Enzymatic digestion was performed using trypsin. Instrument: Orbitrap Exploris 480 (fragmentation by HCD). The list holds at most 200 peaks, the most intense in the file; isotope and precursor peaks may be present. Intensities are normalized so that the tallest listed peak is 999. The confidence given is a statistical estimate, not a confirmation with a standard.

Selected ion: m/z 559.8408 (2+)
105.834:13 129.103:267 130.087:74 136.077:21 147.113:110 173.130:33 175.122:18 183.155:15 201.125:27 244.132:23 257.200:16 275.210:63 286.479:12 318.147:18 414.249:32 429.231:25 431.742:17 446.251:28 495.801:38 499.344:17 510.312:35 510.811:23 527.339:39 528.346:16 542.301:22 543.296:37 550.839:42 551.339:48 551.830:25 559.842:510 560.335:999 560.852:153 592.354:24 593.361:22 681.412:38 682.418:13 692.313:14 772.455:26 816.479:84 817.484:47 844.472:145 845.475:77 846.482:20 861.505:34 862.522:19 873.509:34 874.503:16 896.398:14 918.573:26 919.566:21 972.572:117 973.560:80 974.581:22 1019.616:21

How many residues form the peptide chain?
Peptide length = 10 residues.

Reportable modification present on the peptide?
None to report.

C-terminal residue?
Residue: lysine (K).

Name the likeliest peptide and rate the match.
#1 VTGRIPGYKK, probability 99%

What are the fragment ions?
mz,ion
129.10,y1-H2O
130.09,y1-NH3
136.08,imm Y
147.11,y1
173.13,a2
201.13,b2
257.20,y2-H2O
275.21,y2
318.15,internal PGY
414.25,b4
510.31,y9²⁺
510.81,y9²⁺ iso1
527.34,b5
528.35,b5 iso1
550.84,prec-H2O²⁺
551.34,prec-NH3²⁺
559.84,prec²⁺
592.35,y5
681.41,b7
682.42,b7 iso1
816.48,a8
817.48,a8 iso1
844.47,b8
845.48,b8 iso1
846.48,b8 iso2
918.57,y8
972.57,b9
1019.62,y9

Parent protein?
Large ribosomal subunit protein uL23 (rplW, A0A4P6HMM8, Solidesulfovibrio carbinolicus), residues 70 to 79.

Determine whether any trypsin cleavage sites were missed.
Missed cleavage count: 2; located after R4 and K9.